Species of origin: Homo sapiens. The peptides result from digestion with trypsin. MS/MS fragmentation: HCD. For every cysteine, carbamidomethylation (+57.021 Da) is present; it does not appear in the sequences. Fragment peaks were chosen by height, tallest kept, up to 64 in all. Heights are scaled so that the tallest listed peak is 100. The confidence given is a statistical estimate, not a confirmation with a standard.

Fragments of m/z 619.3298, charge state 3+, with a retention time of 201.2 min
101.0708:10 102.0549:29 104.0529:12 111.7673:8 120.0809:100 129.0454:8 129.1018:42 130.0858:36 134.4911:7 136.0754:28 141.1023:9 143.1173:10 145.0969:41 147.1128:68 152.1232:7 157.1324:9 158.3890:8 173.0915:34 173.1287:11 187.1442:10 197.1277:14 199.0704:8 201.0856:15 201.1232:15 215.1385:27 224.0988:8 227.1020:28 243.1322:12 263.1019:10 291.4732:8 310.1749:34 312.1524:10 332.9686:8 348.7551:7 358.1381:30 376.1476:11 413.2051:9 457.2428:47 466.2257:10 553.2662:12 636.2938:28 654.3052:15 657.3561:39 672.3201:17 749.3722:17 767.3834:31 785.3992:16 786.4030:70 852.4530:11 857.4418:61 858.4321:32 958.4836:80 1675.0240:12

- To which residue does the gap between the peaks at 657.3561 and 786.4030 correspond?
  A difference of 129.0469 is observed; it matches glutamate (E), residue mass 129.0426.

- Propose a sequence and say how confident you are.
  APESVSTIITAESIFYK (prob. 0.98)

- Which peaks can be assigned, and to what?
  - imm E, 102.0549
- imm F, 120.0809
- y1-H2O, 129.1018
- y1-NH3, 130.0858
- imm Y, 136.0754
- a2, 141.1023
- internal-TA-CO, 145.0969
- y1, 147.1128
- internal-TA, 173.0915
- internal-SI-CO, 173.1287
- internal-TI-CO, 187.1442
- internal-TI-H2O, 197.1277
- internal-AE, 201.0856
- internal-SI, 201.1232
- internal-TI, 215.1385
- internal-PE, 227.1020
- y2, 310.1749
- y3, 457.2428
- b5-H2O, 466.2257
- b6-H2O, 553.2662
- b7-H2O, 654.3052
- y5, 657.3561
- b7, 672.3201
- b8-H2O, 767.3834
- b8, 785.3992
- y6, 786.4030
- y7, 857.4418
- y8, 958.4836